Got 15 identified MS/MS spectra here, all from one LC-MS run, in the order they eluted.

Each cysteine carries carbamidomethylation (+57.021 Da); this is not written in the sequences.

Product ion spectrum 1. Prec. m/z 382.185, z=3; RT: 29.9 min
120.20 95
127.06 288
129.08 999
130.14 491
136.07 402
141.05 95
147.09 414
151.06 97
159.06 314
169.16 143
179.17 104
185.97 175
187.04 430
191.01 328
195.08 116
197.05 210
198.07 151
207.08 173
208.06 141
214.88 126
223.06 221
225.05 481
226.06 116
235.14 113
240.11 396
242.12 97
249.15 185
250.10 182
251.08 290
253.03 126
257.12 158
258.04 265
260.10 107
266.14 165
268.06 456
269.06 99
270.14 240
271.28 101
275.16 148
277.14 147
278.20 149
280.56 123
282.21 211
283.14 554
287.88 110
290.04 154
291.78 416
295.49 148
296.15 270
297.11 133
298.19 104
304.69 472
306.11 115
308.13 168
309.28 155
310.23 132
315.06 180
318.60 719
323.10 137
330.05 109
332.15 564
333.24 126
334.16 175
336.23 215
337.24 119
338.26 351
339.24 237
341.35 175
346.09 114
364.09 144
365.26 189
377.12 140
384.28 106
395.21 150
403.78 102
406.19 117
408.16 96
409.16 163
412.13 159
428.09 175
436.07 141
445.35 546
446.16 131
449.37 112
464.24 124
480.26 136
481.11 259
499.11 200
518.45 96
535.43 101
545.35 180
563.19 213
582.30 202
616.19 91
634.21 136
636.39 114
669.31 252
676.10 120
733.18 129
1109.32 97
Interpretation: M[Oxidation]ADAASHLGQK
How sure: secure
Matched peaks: y1-H2O 129.08 | y1 147.09 | a2 191.01 | y2-H2O 257.12 | y2 275.16 | b6^2 282.21 | y5^2 291.78 | a3 306.11 | y3 332.15 | b3 334.16 | y8^2 406.19 | y4 445.35 | y4 M+1 446.16 | b6 563.19 | y5 582.30 | y6 669.31

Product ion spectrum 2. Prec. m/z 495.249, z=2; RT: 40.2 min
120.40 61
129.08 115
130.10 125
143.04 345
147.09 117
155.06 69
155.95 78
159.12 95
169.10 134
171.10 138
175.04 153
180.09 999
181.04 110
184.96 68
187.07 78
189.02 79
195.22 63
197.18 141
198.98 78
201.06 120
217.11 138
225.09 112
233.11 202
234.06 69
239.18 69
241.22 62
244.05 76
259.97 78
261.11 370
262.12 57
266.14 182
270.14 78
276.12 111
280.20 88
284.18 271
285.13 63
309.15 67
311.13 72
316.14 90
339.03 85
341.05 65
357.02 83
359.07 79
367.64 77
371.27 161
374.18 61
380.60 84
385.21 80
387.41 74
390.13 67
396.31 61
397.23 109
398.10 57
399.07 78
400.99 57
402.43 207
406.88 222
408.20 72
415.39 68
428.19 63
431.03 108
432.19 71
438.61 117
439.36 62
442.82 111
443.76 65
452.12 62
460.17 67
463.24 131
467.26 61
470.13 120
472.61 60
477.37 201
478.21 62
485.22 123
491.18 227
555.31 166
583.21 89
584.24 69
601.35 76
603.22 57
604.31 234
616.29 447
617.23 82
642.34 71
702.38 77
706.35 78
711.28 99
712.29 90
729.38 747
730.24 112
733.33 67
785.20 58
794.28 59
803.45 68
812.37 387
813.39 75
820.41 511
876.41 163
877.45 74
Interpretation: IM[Oxidation]IMNSHK
How sure: secure
Matched peaks: y1-H2O 129.08 | y1-NH3 130.10 | y1 147.09 | a2 233.11 | b2 261.11 | y2-H2O 266.14 | y2 284.18 | y3 371.27 | b3 374.18 | y4-H2O 467.26 | y4 485.22 | b5-H2O 601.35 | y5 616.29 | y5 M+1 617.23 | b6 706.35 | y6 729.38 | y6 M+1 730.24 | y7 876.41 | y7 M+1 877.45

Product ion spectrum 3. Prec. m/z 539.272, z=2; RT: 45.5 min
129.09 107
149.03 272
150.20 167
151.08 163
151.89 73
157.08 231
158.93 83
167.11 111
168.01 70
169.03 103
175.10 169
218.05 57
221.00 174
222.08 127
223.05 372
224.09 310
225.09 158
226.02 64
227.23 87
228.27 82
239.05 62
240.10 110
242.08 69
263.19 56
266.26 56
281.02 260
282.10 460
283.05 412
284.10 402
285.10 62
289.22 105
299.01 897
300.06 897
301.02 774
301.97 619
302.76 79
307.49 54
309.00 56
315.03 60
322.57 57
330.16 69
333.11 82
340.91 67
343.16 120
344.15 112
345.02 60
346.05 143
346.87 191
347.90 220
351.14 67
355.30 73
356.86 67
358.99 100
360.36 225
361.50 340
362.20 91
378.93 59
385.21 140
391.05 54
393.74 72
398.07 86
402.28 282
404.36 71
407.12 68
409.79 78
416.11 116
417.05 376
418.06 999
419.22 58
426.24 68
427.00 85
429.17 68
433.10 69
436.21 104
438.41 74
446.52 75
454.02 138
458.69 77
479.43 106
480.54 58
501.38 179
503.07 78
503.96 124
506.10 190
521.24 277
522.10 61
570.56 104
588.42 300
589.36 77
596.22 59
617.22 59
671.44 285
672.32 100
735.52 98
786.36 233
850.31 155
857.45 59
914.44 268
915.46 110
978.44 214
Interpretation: VGADM[Oxidation]SVINR
How sure: probable
Matched peaks: a2 129.09 | b2 157.08 | y1 175.10 | y2 289.22 | a4 315.03 | b4 343.16 | y3-NH3 385.21 | y3 402.28 | y4 501.38 | y5 588.42 | y5 M+1 589.36 | y6 735.52 | y7 850.31 | y9 978.44

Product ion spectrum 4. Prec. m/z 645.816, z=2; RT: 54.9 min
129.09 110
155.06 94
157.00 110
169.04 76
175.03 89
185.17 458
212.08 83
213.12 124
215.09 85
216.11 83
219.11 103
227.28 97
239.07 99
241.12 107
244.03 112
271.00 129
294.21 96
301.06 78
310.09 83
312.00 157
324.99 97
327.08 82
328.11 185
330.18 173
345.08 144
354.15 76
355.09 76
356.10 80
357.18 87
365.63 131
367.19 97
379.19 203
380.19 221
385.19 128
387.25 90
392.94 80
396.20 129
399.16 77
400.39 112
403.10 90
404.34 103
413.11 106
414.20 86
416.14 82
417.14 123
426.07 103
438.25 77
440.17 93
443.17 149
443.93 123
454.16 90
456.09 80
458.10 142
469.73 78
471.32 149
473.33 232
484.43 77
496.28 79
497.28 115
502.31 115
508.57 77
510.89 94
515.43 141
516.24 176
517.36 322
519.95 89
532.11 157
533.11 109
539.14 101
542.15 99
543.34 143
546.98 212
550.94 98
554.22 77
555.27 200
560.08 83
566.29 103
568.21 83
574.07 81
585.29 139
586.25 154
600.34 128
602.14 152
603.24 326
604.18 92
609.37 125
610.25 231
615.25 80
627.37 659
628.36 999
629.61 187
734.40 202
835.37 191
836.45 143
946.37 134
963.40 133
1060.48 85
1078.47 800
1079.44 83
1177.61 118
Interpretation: IVDQTMSHFGR
How sure: secure
Matched peaks: y1 175.03 | a2 185.17 | b2 213.12 | y2-NH3 215.09 | b3-H2O 310.09 | b3 328.11 | y3 379.19 | b4-H2O 438.25 | b4 456.09 | y4 516.24 | y5-H2O 585.29 | y5-NH3 586.25 | y5 603.24 | y5 M+1 604.18 | y6 734.40 | y7 835.37 | y8-NH3 946.37 | y8 963.40 | y9-H2O 1060.48 | y9 1078.47 | y9 M+1 1079.44 | y10 1177.61

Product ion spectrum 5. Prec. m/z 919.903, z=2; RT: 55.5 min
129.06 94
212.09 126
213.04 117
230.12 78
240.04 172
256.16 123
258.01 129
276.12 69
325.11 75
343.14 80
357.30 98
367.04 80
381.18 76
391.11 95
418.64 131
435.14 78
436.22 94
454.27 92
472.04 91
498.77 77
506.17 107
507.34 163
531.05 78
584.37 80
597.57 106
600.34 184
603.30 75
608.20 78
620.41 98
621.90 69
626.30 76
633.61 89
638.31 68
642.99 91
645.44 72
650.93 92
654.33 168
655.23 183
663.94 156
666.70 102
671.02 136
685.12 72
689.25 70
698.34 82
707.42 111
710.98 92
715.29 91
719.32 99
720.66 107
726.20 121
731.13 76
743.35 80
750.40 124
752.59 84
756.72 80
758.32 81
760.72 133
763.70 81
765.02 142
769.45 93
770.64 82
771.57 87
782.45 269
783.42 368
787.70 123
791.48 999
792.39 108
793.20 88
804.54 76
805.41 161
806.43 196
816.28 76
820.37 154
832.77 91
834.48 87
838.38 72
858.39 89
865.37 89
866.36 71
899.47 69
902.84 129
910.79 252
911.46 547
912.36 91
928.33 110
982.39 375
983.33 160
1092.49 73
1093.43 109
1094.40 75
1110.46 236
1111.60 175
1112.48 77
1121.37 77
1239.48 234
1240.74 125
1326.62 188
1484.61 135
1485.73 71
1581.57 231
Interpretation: QEPGTSEQAQEFACTR
How sure: secure
Matched peaks: a2 230.12 | b2-H2O 240.04 | b2 258.01 | y2 276.12 | y3 436.22 | y4 507.34 | b6 600.34 | y10^2 620.41 | y5 654.33 | y11^2 663.94 | y6 783.42 | y14^2 791.48 | parent-H2O^2 910.79 | b9 928.33 | y8 982.39 | y8 M+1 983.33 | y9-H2O 1092.49 | y9-NH3 1093.43 | y9-NH3 M+1 1094.40 | y9 1110.46 | y9 M+1 1111.60 | y10 1239.48 | y11 1326.62 | y13 1484.61 | y13 M+1 1485.73 | y14 1581.57

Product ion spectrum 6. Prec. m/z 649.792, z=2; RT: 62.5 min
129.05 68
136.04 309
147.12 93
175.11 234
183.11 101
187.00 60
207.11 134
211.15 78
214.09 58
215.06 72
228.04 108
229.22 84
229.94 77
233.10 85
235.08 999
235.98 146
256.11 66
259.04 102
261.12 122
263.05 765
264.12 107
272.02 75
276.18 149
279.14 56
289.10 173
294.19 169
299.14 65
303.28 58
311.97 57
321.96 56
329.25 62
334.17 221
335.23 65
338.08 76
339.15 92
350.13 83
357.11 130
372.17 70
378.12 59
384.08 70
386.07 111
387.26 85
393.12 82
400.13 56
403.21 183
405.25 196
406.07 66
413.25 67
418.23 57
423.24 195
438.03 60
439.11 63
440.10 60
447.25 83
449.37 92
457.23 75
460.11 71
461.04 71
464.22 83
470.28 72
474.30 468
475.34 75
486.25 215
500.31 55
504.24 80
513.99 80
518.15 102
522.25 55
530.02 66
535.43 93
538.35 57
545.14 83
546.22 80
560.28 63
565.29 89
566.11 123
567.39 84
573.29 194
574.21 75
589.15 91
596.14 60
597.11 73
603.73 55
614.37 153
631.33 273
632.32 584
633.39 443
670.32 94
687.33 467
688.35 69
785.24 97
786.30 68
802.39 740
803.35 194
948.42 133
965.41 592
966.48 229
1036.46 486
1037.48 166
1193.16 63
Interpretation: DFAYDNVANNR
How sure: secure
Matched peaks: immonium Y 136.04 | y1 175.11 | a2 235.08 | b2 263.05 | y2-NH3 272.02 | y2 289.10 | b3 334.17 | y3 403.21 | y4-NH3 457.23 | y4 474.30 | y4 M+1 475.34 | y5 573.29 | y5 M+1 574.21 | y6-NH3 670.32 | y6 687.33 | y6 M+1 688.35 | y7 802.39 | y7 M+1 803.35 | y8-NH3 948.42 | y8 965.41 | y8 M+1 966.48 | y9 1036.46 | y9 M+1 1037.48

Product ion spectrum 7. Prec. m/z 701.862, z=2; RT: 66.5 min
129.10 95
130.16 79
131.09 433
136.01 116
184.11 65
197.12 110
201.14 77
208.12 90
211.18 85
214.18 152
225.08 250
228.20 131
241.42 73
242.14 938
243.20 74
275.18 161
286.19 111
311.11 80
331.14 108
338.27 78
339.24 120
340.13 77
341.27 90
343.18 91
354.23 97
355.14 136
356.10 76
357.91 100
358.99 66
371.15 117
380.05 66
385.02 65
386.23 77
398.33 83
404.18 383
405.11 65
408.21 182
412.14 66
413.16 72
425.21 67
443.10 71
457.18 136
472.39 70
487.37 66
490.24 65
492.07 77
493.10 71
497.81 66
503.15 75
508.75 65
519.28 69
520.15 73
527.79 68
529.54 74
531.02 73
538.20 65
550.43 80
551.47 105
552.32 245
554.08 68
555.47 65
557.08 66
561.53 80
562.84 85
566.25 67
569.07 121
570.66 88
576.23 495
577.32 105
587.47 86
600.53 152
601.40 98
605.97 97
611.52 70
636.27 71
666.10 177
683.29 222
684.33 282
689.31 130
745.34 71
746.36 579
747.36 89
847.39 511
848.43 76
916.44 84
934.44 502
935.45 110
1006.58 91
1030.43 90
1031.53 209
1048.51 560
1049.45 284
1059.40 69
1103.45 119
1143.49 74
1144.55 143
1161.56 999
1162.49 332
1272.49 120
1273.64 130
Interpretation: LQLNSTGLGDEGAK
How sure: secure
Matched peaks: y1-H2O 129.10 | y2-NH3 201.14 | a2 214.18 | b2-NH3 225.08 | b2 242.14 | y3 275.18 | b3-NH3 338.27 | b3 355.14 | y4-H2O 386.23 | y4 404.18 | y4 M+1 405.11 | y5 519.28 | b5-H2O 538.20 | y6 576.23 | y6 M+1 577.32 | y7 689.31 | y8 746.36 | y8 M+1 747.36 | y9 847.39 | y9 M+1 848.43 | y10-H2O 916.44 | y10 934.44 | y10 M+1 935.45 | y11-H2O 1030.43 | y11 1048.51 | y11 M+1 1049.45 | y12-H2O 1143.49 | y12-NH3 1144.55 | y12 1161.56 | y12 M+1 1162.49

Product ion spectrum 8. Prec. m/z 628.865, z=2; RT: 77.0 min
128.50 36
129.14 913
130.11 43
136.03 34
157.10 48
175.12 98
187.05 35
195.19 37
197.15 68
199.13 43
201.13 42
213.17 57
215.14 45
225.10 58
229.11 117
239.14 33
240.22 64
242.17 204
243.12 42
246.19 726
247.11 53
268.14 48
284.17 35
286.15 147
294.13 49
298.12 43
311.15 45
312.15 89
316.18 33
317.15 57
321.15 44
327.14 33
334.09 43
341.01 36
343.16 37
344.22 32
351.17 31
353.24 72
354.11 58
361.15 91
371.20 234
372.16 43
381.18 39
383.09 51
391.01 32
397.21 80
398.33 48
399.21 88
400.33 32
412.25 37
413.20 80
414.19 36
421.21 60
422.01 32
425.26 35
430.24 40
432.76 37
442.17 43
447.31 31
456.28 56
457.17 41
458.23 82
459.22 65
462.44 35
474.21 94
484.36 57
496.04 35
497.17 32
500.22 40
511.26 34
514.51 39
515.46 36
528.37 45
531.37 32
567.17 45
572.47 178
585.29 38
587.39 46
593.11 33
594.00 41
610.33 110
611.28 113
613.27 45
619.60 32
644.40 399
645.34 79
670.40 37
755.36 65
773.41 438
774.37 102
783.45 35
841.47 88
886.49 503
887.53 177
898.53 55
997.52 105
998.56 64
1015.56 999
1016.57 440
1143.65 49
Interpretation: LKELEGIIDAR
How sure: secure
Matched peaks: y1-H2O 157.10 | y1 175.12 | b2-NH3 225.10 | y2-NH3 229.11 | b2 242.17 | y2 246.19 | b3-H2O 353.24 | y3 361.15 | b3 371.20 | b3 M+1 372.16 | y4 474.21 | b4 484.36 | y10^2 572.47 | y5 587.39 | b5 613.27 | y6 644.40 | y6 M+1 645.34 | b6 670.40 | y7 773.41 | y7 M+1 774.37 | b7 783.45 | y8 886.49 | y8 M+1 887.53 | y9-H2O 997.52 | y9 1015.56 | y9 M+1 1016.57 | y10 1143.65

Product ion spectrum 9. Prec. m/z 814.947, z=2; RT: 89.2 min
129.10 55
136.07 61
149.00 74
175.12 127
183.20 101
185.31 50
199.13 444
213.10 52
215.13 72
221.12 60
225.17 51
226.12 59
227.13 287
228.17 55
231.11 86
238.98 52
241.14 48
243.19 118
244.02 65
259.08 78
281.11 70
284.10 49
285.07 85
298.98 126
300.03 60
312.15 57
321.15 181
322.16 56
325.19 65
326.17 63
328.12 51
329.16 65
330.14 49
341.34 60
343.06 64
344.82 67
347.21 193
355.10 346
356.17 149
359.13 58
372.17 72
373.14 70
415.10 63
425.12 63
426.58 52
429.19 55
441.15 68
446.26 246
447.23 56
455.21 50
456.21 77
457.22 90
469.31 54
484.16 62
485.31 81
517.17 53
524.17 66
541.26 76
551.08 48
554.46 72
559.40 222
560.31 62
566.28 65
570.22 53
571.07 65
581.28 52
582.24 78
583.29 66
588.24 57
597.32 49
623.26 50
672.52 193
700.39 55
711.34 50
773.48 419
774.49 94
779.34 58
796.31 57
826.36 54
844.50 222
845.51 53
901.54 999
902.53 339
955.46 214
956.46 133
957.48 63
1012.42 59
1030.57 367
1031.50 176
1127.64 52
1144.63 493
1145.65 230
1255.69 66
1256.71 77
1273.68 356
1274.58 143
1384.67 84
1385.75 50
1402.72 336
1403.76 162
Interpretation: LLEENEGATLIVTAR
How sure: secure
Matched peaks: y1 175.12 | a2 199.13 | b2 227.13 | y3-H2O 329.16 | y3 347.21 | b3 356.17 | y4 446.26 | y4 M+1 447.23 | a4 457.22 | b4 485.31 | y5-H2O 541.26 | y5 559.40 | y5 M+1 560.31 | b5-H2O 581.28 | b5-NH3 582.24 | y6 672.52 | a6 700.39 | b6-NH3 711.34 | y7 773.48 | y7 M+1 774.49 | y8 844.50 | y8 M+1 845.51 | y9 901.54 | y9 M+1 902.53 | b9 957.48 | y10 1030.57 | y10 M+1 1031.50 | y11-NH3 1127.64 | y11 1144.63 | y11 M+1 1145.65 | y12-H2O 1255.69 | y12-NH3 1256.71 | y12 1273.68 | y12 M+1 1274.58 | y13-H2O 1384.67 | y13 1402.72 | y13 M+1 1403.76

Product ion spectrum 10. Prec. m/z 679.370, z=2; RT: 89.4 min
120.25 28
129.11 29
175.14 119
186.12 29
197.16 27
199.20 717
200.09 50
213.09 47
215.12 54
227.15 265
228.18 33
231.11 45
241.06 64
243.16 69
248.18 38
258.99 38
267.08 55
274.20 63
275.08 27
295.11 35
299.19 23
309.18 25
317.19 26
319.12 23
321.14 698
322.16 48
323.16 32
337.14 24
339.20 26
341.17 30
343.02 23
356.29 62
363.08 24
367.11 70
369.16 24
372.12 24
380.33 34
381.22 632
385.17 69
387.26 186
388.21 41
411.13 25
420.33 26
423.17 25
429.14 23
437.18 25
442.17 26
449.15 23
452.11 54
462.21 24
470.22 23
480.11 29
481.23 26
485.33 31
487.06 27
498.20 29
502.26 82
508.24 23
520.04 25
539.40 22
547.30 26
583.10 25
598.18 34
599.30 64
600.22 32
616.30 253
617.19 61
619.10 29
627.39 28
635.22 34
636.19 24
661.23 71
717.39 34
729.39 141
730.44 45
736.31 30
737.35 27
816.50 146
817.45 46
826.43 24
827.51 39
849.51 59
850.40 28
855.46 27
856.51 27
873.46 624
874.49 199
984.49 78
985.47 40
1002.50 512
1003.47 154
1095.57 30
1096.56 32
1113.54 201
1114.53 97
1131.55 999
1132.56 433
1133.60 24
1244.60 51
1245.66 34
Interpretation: LIEEGSLNDLVR
How sure: secure
Matched peaks: y1 175.14 | a2 199.20 | b2 227.15 | y2 274.20 | b3 356.29 | y3 387.26 | y3 M+1 388.21 | y4 502.26 | y5-NH3 599.30 | y5-NH3 M+1 600.22 | y5 616.30 | y5 M+1 617.19 | y6 729.39 | y6 M+1 730.44 | y7 816.50 | y7 M+1 817.45 | y8-H2O 855.46 | y8 873.46 | y8 M+1 874.49 | y9-H2O 984.49 | y9 1002.50 | y9 M+1 1003.47 | y10-H2O 1113.54 | y10 1131.55 | y10 M+1 1132.56 | y11 1244.60 | y11 M+1 1245.66

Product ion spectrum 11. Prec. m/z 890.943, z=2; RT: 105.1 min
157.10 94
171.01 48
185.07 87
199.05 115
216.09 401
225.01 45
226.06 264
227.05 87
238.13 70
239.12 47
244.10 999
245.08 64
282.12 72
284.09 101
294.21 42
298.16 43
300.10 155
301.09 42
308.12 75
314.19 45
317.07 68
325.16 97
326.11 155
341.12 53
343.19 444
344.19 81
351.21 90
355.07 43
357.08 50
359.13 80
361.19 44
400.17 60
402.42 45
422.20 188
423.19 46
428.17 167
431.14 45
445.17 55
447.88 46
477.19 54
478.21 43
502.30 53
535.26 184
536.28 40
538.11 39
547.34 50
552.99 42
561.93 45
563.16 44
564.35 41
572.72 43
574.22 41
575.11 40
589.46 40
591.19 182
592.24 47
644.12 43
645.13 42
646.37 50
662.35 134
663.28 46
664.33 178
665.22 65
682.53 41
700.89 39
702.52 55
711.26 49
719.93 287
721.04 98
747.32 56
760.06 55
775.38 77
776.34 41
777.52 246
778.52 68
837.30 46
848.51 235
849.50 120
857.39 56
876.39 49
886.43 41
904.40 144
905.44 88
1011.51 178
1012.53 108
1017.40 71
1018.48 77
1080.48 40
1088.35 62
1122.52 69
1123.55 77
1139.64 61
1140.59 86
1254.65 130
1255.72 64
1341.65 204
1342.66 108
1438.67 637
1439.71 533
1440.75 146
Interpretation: NEVPSDQYALEIAGFK
How sure: secure
Matched peaks: a2 216.09 | b2-H2O 226.06 | b2 244.10 | y2 294.21 | b3-H2O 325.16 | b3-NH3 326.11 | b3 343.19 | y3 351.21 | y4 or b4-H2O 422.20 | y5 535.26 | y5 M+1 536.28 | y6-H2O 646.37 | y12-H2O^2 662.35 | y6 664.33 | y6 M+1 665.22 | y13^2 719.93 | y7 777.52 | y7 M+1 778.52 | y8 848.51 | y8 M+1 849.50 | y9 1011.51 | y9 M+1 1012.53 | y10-NH3 1122.52 | y10 1139.64 | y11 1254.65 | y11 M+1 1255.72 | y12 1341.65 | y12 M+1 1342.66 | y13 1438.67 | y13 M+1 1439.71

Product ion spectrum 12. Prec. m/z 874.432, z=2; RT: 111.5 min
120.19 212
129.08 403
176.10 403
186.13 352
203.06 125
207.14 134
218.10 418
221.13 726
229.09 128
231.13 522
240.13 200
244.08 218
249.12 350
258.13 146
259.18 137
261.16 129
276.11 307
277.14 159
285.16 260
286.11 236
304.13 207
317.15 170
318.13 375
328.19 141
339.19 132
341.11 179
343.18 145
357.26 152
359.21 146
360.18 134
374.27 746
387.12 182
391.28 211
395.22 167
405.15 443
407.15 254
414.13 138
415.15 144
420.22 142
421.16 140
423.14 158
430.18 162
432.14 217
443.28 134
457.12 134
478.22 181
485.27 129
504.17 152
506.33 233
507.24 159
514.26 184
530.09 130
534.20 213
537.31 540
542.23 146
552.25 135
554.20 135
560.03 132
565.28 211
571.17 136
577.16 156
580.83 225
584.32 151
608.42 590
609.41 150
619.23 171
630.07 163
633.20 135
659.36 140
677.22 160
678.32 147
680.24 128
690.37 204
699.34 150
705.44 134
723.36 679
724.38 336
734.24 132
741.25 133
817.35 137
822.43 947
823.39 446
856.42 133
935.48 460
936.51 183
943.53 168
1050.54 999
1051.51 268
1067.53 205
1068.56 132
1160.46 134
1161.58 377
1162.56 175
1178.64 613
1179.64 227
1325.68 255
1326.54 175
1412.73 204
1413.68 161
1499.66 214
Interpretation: FTSSFQDIVDAYGVAK
How sure: secure
Matched peaks: y1-H2O 129.08 | y2 218.10 | a2 221.13 | b2-H2O 231.13 | b2 249.12 | y3 317.15 | b3-H2O 318.13 | y4-NH3 357.26 | y4 374.27 | a4 395.22 | b4-H2O 405.15 | b4 423.14 | y5 537.31 | a5 542.23 | b5-H2O 552.25 | y6 608.42 | y6 M+1 609.41 | b6-H2O 680.24 | y7 723.36 | y7 M+1 724.38 | y8 822.43 | y8 M+1 823.39 | y9 935.48 | y9 M+1 936.51 | y10 1050.54 | y10 M+1 1051.51 | y11-NH3 1161.58 | y11-NH3 M+1 1162.56 | y11 1178.64 | y11 M+1 1179.64 | y12 1325.68 | y12 M+1 1326.54 | y13 1412.73 | y14 1499.66

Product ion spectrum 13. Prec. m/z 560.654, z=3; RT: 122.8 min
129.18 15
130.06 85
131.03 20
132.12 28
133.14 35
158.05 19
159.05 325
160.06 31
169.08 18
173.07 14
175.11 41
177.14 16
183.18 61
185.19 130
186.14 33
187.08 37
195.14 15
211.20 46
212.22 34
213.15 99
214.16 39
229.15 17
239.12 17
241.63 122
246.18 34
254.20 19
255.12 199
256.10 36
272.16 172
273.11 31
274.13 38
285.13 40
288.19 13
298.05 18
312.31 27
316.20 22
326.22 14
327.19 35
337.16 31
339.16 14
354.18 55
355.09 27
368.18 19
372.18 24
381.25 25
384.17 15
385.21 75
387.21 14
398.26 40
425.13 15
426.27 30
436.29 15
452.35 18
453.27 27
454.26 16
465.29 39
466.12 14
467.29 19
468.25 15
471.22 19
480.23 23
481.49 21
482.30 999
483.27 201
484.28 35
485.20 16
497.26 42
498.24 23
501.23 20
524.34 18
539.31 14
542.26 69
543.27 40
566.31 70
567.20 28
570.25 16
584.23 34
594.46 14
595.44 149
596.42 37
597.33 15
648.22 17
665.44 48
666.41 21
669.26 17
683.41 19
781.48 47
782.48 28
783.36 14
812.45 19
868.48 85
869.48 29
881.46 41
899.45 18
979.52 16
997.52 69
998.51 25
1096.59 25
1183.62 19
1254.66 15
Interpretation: VIVNASVESWLPLPR
How sure: secure
Matched peaks: immonium W 159.05 | y1 175.11 | a2 185.19 | b2 213.15 | y4^2 241.63 | y2-NH3 255.12 | y2 272.16 | b3 312.31 | y3 385.21 | b4 426.27 | y4-NH3 465.29 | y4-NH3 M+1 466.12 | b5-NH3 480.23 | y4 482.30 | y4 M+1 483.27 | b5 497.26 | b6-H2O 566.31 | b6-H2O M+1 567.20 | y5 595.44 | y5 M+1 596.42 | b7 683.41 | y6 781.48 | y6 M+1 782.48 | b8 812.45 | y7 868.48 | y7 M+1 869.48 | b9-H2O 881.46 | y8 997.52 | y8 M+1 998.51 | y9 1096.59

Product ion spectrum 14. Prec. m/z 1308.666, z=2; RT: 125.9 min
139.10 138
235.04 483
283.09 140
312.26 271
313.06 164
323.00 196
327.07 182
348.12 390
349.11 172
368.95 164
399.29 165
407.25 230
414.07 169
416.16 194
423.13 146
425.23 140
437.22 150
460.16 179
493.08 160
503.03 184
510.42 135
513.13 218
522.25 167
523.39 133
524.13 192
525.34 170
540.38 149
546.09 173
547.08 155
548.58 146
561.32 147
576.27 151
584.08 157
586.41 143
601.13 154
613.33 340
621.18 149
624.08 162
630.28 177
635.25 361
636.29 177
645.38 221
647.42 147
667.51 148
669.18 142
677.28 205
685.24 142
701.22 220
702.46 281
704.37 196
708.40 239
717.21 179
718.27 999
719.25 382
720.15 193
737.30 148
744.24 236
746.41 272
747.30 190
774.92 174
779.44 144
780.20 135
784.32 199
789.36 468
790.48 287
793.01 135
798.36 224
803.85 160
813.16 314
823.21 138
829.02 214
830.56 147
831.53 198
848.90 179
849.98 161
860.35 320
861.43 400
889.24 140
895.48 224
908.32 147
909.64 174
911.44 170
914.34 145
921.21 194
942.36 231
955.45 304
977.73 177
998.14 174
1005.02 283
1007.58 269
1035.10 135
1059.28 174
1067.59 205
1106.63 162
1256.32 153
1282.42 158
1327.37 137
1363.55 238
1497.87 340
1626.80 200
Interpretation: SFILSDGSAIEGDAFVFAAPVDIFK
How sure: secure
Matched peaks: b2 235.04 | b3 348.12 | y3 407.25 | y4 522.25 | y5 621.18 | a6 635.25 | y6 718.27 | y6 M+1 719.25 | y7 789.36 | y7 M+1 790.48 | y15^2 813.16 | y8 or b9-H2O 860.35 | y9 1007.58 | y20^2 1035.10 | y10 1106.63 | b14 1363.55

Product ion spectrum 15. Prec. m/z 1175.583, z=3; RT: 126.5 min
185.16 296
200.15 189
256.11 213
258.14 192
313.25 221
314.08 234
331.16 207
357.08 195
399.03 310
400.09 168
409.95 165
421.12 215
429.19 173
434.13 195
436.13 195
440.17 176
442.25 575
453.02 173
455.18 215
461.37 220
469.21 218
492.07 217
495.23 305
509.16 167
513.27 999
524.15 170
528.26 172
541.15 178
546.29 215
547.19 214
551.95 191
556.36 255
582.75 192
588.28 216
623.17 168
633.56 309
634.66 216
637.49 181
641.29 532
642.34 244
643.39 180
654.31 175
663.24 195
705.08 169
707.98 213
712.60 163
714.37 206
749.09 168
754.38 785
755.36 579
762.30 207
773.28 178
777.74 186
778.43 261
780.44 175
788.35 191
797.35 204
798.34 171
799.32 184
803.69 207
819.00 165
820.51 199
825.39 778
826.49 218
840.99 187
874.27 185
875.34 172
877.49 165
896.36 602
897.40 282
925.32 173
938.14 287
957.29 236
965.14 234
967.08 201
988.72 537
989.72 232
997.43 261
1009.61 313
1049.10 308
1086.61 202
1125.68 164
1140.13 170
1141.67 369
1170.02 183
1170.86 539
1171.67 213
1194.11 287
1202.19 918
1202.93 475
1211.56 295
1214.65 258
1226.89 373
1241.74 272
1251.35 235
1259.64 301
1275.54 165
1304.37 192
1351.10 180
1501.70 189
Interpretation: [Acetyl]-AAEQAQLAAILGPDSAPFETLISHLM[Oxidation]SASNEQR
How sure: secure
Matched peaks: b2 185.16 | b3 314.08 | b4 442.25 | b5-H2O 495.23 | b5 513.27 | y4-H2O 528.26 | y4 546.29 | b6 641.29 | b6 M+1 642.34 | b7 754.38 | b8 825.39 | b8 M+1 826.49 | b9 896.36 | b9 M+1 897.40 | y17^2 988.72 | b10 1009.61 | y22^2 1202.19 | b13-NH3 1259.64 | y11 1275.54 | y13 1501.70

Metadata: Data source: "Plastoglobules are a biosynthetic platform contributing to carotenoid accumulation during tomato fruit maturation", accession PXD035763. organism=Solanum lycopersicum. Conditions of this sample: strain: Micro-Tom; material: fruit plastoglobules. Proteolysis: trypsin. Analysis was carried out on Orbitrap Exploris 480. Fragment m/z values are accurate only to about 0.5.